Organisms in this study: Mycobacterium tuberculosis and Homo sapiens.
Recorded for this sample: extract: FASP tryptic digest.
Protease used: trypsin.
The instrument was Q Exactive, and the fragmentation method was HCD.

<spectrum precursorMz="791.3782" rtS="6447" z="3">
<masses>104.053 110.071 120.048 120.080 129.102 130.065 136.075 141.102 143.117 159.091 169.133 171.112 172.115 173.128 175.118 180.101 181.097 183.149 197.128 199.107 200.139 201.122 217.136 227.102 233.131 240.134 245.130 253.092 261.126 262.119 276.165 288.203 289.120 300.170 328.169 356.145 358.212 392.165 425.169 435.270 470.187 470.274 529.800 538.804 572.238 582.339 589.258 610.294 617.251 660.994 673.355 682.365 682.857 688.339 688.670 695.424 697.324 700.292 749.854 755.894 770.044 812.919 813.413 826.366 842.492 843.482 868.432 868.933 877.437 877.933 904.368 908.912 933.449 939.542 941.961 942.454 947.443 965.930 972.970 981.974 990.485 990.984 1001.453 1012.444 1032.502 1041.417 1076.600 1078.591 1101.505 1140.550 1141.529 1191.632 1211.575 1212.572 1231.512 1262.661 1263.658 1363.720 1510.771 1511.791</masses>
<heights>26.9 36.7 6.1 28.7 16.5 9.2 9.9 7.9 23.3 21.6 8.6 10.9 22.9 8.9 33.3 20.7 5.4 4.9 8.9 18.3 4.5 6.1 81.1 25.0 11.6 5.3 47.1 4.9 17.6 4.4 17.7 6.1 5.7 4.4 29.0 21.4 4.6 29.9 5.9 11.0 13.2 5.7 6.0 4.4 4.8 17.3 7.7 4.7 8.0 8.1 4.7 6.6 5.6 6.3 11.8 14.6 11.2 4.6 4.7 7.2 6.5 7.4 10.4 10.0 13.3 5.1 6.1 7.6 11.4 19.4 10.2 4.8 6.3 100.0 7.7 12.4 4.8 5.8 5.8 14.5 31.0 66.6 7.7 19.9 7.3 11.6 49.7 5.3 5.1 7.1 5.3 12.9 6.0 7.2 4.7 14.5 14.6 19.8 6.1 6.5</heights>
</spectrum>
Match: CSRMEPRFCADHPFLFFIR (0.99)
Mods: none | Elemental formula: C108H158N30O25S3 | Theoretical neutral mass: 2371.1177 Da | Bond coverage: 10 of 18 | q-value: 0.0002 | From protein: Serpin B8 (SERPINB8, P50452) | Organism: Homo sapiens
Explained peaks: 104.053 (imm M) | 110.071 (imm H) | 120.080 (imm F) | 175.118 (y1) | 288.203 (y2) | 358.212 (internal-PFL) | 435.270 (y3) | 470.274 (y7++) | 538.804 (y8++) | 582.339 (y4) | 695.424 (y5) | 842.492 (y6) | 939.542 (y7) | 1076.600 (y8) | 1191.632 (y9) | 1262.661 (y10) | 1263.658 (y10 M+1)